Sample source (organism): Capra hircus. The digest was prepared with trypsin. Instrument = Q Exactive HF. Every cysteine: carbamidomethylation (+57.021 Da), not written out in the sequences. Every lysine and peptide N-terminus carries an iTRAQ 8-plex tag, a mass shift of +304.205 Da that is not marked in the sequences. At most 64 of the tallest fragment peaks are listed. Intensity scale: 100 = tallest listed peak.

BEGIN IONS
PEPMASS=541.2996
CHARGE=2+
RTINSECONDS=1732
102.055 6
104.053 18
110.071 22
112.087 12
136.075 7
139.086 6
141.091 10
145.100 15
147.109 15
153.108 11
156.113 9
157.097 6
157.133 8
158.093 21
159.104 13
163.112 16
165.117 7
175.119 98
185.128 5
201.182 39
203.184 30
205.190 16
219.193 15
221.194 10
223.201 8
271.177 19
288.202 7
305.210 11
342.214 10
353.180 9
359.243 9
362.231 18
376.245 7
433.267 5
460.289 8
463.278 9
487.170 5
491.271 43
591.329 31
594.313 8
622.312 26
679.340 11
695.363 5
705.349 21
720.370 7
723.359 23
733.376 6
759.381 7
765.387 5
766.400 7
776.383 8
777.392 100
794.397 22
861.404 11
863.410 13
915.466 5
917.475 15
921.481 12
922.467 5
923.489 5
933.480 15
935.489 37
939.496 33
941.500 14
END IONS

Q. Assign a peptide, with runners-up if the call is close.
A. GEMTALR
Confidence: firm, 99%

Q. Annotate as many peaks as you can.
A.
175.119,y1
288.202,y2
359.243,y3
460.289,y4
591.329,y5
720.370,y6
362.231,b1
491.271,b2
622.312,b3
723.359,b4
794.397,b5
158.093,y1-NH3
271.177,y2-NH3
342.214,y3-NH3
705.349,b4-H2O
776.383,b5-H2O
463.278,a2
594.313,a3
766.400,a5
102.055,E immonium
104.053,M immonium
112.087,R-NH3 immonium
305.210,whole tag